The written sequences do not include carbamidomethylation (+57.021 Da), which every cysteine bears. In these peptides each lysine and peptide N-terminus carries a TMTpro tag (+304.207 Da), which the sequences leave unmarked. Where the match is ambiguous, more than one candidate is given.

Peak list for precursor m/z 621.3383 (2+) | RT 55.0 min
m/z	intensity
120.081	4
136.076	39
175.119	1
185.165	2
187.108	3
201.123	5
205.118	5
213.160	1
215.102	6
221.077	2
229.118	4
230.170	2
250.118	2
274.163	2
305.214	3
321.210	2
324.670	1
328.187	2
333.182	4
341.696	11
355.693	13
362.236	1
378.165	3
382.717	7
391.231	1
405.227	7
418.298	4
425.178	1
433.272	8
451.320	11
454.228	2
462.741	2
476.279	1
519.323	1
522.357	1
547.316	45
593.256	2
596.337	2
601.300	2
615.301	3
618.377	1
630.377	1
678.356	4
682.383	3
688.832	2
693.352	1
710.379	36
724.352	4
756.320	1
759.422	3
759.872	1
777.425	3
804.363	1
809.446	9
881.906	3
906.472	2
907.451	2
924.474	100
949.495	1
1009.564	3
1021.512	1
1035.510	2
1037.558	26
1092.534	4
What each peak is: [(205.118, "y(2)"), (433.272, "b(1)"), (547.316, "b(2)"), (710.379, "b(3)"), (809.446, "b(4)"), (924.474, "b(5)"), (1037.558, "b(6)"), (187.108, "y(2)-H2O"), (693.352, "b(3)-NH3"), (906.472, "b(5)-H2O"), (907.451, "b(5)-NH3"), (519.323, "a(2)"), (682.383, "a(3)"), (1009.564, "a(6)"), (185.165, "internal LV-CO"), (201.123, "internal DL-CO"), (213.160, "internal LV"), (215.102, "internal VD"), (229.118, "internal DL"), (328.187, "internal VDL"), (378.165, "internal YVD"), (136.076, "immonium Y"), (305.214, "cleaved tag")]
Suggested sequence: QNYVDLVS, probability 0.99
Chemical formula: C49[13C]7H89N11[15N]2O18
Mass error: -0.3 ppm
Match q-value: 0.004
Source protein: Enoyl-CoA delta isomerase 2 (Eci2, Q9WUR2)
Neutral mass: 1240.662 Da
Cleavage: one end was not made by the enzyme

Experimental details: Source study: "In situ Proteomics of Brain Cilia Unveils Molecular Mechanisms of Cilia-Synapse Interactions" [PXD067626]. This one is from Mus musculus. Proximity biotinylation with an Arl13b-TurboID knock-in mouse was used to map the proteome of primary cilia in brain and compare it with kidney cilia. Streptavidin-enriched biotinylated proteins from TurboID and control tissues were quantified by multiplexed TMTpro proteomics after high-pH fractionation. The peptides result from digestion with trypsin. Tandem mass spectra were obtained by HCD.